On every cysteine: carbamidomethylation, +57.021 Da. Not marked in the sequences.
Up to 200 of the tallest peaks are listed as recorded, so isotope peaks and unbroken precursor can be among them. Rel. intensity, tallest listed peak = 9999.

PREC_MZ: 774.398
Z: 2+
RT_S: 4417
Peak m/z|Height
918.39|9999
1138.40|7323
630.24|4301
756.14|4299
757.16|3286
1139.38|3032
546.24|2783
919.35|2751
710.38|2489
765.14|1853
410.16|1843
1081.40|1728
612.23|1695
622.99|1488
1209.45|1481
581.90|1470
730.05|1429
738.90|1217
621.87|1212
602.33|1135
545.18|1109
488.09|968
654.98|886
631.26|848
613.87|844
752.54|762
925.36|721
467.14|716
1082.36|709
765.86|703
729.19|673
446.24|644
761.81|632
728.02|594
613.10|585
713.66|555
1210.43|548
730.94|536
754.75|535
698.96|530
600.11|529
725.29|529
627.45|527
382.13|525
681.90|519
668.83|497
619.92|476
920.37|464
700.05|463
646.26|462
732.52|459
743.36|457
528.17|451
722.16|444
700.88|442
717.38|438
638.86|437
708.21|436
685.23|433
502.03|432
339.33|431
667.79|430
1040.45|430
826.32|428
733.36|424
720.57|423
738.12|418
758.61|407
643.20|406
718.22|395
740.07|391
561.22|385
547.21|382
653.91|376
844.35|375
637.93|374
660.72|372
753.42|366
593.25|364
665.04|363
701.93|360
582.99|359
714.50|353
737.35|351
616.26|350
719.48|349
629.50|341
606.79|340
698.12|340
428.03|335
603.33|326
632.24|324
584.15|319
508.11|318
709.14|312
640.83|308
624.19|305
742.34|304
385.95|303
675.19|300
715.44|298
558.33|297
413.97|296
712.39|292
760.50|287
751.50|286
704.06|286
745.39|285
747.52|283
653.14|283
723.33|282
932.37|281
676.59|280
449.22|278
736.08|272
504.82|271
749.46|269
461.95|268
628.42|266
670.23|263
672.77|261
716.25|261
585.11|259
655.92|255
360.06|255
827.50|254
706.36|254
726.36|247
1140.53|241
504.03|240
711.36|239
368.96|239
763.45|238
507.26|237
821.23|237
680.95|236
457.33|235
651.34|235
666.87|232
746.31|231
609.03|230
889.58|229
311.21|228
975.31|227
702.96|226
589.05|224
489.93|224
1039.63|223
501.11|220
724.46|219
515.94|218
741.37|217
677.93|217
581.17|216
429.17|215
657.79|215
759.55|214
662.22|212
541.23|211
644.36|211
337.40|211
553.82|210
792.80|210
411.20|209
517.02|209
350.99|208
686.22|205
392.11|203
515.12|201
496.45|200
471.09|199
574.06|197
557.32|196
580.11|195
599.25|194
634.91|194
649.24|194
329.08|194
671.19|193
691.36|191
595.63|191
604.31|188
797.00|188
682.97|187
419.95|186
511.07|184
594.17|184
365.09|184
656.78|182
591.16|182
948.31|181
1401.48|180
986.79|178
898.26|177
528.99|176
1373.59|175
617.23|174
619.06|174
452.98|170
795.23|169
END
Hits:
1. AGPLAGYPVVDM[+31.9898]GIR: fairly confident, 90%
Calculated mass: 1546.7814 Da | Intensity explained: 41% | Cleavages seen: 10 of 14 | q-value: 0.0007 | From protein: Elongation factor G (fusA, P0A6N0) | Organism: Escherichia coli | Observed mass: 1546.781 Da
Identified fragments:
| m/z | ion |
|---|---|
| 918.39 | y8 |
| 1138.40 | y10 |
| 630.24 | b7 |
| 1139.38 | y10+i |
| 919.35 | y8+i |
| 710.38 | y13^2 |
| 765.14 | prec-H2O^2 |
| 410.16 | b5 |
| 1081.40 | y9 |
| 612.23 | b7-H2O |
| 622.99 | y5 |
| 1209.45 | y11 |
| 738.90 | y14^2 |
| 631.26 | b7+i |
| 925.36 | b10 |
| 467.14 | b6 |
| 1082.36 | y9+i |
| 613.10 | b7-H2O+i |
| 1210.43 | y11+i |
| 382.13 | a5 |
| 722.16 | y6 |
| 1040.45 | b11 |
| 826.32 | b9 |
| 508.11 | y4 |
| 624.19 | y5+i |
| 449.22 | b6-H2O |
| 827.50 | b9+i |
| 392.11 | b5-H2O |
| 1373.59 | b14 |

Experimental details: Sampled organism(s): Escherichia coli. Recorded for this sample: method: C18 nanoLC, Orbitrap Fusion Lumos, positive mode, DDA CID. Digestion: trypsin. Fragmentation was carried out by CID. Fragments were measured at unit resolution, so match them within 0.5 m/z.